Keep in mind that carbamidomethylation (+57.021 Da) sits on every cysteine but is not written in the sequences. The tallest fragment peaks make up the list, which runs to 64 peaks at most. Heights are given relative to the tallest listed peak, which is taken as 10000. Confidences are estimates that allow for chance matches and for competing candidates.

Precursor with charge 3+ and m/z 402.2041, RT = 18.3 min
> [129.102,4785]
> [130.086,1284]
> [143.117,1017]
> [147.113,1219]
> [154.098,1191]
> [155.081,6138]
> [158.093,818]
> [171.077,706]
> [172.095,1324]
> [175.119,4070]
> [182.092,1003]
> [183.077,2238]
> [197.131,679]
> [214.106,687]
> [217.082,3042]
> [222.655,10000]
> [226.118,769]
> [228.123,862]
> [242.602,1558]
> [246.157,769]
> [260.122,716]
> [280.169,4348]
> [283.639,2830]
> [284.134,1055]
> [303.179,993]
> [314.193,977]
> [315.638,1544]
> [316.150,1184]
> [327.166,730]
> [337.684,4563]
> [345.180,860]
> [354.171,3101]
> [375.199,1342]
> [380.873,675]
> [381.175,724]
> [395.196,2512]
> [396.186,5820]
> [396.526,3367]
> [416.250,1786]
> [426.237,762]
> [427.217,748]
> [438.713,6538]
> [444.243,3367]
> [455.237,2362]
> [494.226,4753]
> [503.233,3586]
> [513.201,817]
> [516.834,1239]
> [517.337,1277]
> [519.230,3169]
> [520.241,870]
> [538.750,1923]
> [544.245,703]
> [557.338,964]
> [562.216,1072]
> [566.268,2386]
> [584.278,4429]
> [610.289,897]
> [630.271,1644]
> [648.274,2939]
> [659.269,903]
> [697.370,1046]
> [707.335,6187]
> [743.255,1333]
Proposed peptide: KSEVIEM[Oxidation]S[Dehydrated]GAR 85%
Modifications: oxidation on M7 and dehydration on S8 | Elemental formula: C49H85N15O18S | Monoisotopic mass: 1203.5918 Da | Matched intensity: 29% | Bond coverage: 8 of 10 | Source protein: Ig-like domain-containing protein (RvY_01489-1, A0A1D1UK11) | Order not fixed by the main ion series: S2-E3, M7-S8
Annotation:
> [129.102,4785] <?>
> [130.086,1284] <?>
> [143.117,1017] <?>
> [147.113,1219] <?>
> [154.098,1191] <?>
> [155.081,6138] <?>
> [158.093,818] <y1-NH3>
> [171.077,706] <?>
> [172.095,1324] <?>
> [175.119,4070] <y1>
> [182.092,1003] <?>
> [183.077,2238] <?>
> [197.131,679] <?>
> [214.106,687] <?>
> [217.082,3042] <?>
> [222.655,10000] <?>
> [226.118,769] <?>
> [228.123,862] <y5-CH4SO²⁺>
> [242.602,1558] <?>
> [246.157,769] <y2>
> [260.122,716] <y5²⁺>
> [280.169,4348] <?>
> [283.639,2830] <?>
> [284.134,1055] <?>
> [303.179,993] <y3>
> [314.193,977] <?>
> [315.638,1544] <y6-H2O²⁺>
> [316.150,1184] <internal SEV>
> [327.166,730] <b3-H2O>
> [337.684,4563] <?>
> [345.180,860] <b3>
> [354.171,3101] <?>
> [375.199,1342] <?>
> [380.873,675] <prec-CH4SO³⁺>
> [381.175,724] <?>
> [395.196,2512] <?>
> [396.186,5820] <?>
> [396.526,3367] <prec-NH3³⁺>
> [416.250,1786] <a4>
> [426.237,762] <b4-H2O>
> [427.217,748] <b4-NH3>
> [438.713,6538] <?>
> [444.243,3367] <b4>
> [455.237,2362] <y5-CH4SO>
> [494.226,4753] <?>
> [503.233,3586] <?>
> [513.201,817] <?>
> [516.834,1239] <?>
> [517.337,1277] <?>
> [519.230,3169] <y5>
> [520.241,870] <?>
> [538.750,1923] <y10²⁺>
> [544.245,703] <?>
> [557.338,964] <b5>
> [562.216,1072] <?>
> [566.268,2386] <?>
> [584.278,4429] <y6-CH4SO>
> [610.289,897] <?>
> [630.271,1644] <y6-H2O>
> [648.274,2939] <y6>
> [659.269,903] <?>
> [697.370,1046] <?>
> [707.335,6187] <?>
> [743.255,1333] <?>

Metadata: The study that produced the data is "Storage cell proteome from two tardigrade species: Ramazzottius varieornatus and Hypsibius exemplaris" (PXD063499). Species listed for the study: Ramazzottius varieornatus and Hypsibius exemplaris. The sample: material: storage cells; treatment: starved 48 h. The protein sample was treated with trypsin for digestion. Run on Orbitrap Exploris 480, fragmented with HCD.